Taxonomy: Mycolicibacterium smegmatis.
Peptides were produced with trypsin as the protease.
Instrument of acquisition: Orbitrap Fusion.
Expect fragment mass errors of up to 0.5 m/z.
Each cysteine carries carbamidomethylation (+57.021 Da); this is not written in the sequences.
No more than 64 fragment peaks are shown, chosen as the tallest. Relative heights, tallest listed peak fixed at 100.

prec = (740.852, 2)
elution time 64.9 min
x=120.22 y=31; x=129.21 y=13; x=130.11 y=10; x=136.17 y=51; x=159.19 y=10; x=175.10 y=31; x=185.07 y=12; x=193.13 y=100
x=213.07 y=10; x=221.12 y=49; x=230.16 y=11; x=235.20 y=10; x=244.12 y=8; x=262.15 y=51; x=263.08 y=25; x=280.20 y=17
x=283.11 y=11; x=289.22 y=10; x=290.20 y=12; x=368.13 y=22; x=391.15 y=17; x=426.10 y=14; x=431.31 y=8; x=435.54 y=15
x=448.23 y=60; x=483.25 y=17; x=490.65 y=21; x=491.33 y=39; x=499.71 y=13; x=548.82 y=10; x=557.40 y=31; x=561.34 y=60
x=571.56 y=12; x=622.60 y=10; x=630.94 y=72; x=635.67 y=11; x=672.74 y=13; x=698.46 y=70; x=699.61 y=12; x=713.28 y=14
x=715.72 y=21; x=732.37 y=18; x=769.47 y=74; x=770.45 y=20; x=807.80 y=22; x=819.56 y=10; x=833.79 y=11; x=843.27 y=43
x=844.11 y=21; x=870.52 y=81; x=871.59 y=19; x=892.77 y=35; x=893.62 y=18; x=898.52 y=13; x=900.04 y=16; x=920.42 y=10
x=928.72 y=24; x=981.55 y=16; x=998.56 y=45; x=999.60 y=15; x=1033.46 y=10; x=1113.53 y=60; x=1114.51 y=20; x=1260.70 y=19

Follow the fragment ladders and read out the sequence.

The precursor ion (m/z 740.852, charge 2+) has a neutral mass of 1479.689 Da.

y-ion series, C-terminus onward, starting at 19.018 (water plus a proton):
y1 175.10: +156.08 = R
y2 262.15: +87.05 = S
y3 448.23: +186.08 = W
y4 561.34: +113.11 = L/I
y5 698.46: +137.12 = H
y6 769.47: +71.01 = A
y7 870.52: +101.05 = T
y8 998.56: +128.04 = K/Q
y9 1113.53: +114.97 = D
y10 1260.70: +147.17 = F
End of the y ladder to MH+: 220.00 = a gap that could be G + Y

b-ion ladder, read starting at the N-terminus, from a single proton (1.007):
b2 221.12: +220.11 = a gap that could be G + Y
b3 368.13: +147.01 = F
b4 483.25: +115.12 = D
b(n) 920.42: +437.17 = a gap that this step does not resolve
b(n) 1033.46: +113.04 = L/I
From the final b ion to the whole peptide (MH+ minus water): 429.23 = a gap that this step does not resolve

These steps get as far as {220.11}FD(K/Q)TAHLWSR, leaving the gaps open. Any L could be I.

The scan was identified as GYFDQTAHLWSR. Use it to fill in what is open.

- GY: calculated 220.085, observed 220.11
Its calculated mass is 1479.690 Da, and the precursor gives 1479.689.

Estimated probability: 99%
Fragment assignments: y1+ = 175.10 | y2+ = 262.15 | y3+ = 448.23 | y4+ = 561.34 | y5+ = 698.46 | y6+ = 769.47 | y7+ = 870.52 | y8+ = 998.56 | y8++ = 499.71 | y9+ = 1113.53 | y9++ = 557.40 | y10+ = 1260.70 | y10++ = 630.94 | b2+ = 221.12 | b3+ = 368.13 | b4+ = 483.25 | b8+ = 920.42 | b9+ = 1033.46 | y2-H2O+ = 244.12 | y3-NH3+ = 431.31 | y8-NH3+ = 981.55 | a2+ = 193.13 | imm F = 120.22 | imm Y = 136.17 | imm W = 159.19 | y5+ isotope = 699.61 | y6+ isotope = 770.45 | y7+ isotope = 871.59 | y8+ isotope = 999.60 | y9+ isotope = 1114.51